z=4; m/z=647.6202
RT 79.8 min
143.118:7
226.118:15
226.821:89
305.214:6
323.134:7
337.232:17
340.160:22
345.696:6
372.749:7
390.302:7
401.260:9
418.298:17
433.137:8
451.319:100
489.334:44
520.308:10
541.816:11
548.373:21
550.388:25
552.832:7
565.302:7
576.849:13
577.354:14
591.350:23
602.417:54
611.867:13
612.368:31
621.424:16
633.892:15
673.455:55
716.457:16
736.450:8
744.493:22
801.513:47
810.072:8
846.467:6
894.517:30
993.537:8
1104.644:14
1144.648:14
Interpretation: (+304.21)-IAIAAGIDDPQNPIGTDAVK(+304.21)
Estimated confidence: 99%
PTMs: a TMTpro tag on the N-terminus and a TMTpro tag on K20 | Precursor mass error: +0.1 ppm | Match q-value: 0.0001
Peak labels: 226.118: internal-PQ, 305.214: intact tag, 340.160: internal-PQN, 390.302: a(1), 418.298: b(1), 451.319: y(1), 489.334: b(2), 550.388: y(2), 552.832: y(8)(2+), 602.417: b(3), 621.424: y(3), 673.455: b(4), 736.450: y(4), 744.493: b(5), 801.513: b(6), 894.517: y(6), 1144.648: b(9)

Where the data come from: Peptides were produced with trypsin as the protease. The peptides were measured on Orbitrap Fusion Lumos.